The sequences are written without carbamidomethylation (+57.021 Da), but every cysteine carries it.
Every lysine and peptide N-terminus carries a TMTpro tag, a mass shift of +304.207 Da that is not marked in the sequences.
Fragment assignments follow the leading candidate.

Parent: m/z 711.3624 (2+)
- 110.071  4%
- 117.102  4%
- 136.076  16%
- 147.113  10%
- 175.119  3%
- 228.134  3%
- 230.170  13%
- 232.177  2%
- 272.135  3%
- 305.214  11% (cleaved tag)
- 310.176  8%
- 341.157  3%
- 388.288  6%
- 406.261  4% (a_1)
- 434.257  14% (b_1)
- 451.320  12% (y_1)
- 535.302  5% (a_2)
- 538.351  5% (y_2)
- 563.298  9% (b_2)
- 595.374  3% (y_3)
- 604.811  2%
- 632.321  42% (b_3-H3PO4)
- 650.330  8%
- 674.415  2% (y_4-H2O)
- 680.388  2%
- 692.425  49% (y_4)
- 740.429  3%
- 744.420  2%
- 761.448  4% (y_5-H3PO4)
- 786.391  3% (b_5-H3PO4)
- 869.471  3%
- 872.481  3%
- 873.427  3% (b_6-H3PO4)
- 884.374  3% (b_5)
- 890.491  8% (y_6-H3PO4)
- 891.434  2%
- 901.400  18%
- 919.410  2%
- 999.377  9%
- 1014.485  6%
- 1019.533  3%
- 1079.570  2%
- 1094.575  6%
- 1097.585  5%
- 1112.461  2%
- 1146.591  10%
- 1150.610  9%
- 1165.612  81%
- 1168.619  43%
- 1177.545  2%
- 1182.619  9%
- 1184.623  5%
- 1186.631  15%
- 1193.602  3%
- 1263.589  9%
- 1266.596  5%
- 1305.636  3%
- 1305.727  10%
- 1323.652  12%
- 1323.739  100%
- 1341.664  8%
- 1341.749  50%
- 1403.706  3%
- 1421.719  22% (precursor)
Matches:
1. EES[Phospho]PGSK	99%
Chemical formula: C45[13C]14H99N10[15N]4O23P | Monoisotopic mass: 1420.7096 Da | Precursor mass error: +0.4 ppm | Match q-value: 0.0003 | Neutral mass: 1420.710 Da

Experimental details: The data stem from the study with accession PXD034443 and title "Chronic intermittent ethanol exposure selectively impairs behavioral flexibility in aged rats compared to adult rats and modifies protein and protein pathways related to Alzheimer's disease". Sampled organism(s): Rattus norvegicus. The sample: material: hippocampus; time: young adult (8 weeks old at start); extract: phosphopeptide enrichment; tmt mix: ethanol gavage and water gavage rats; fraction: 3. Proteins were digested with trypsin. Mass spectrometer used: Q Exactive HF.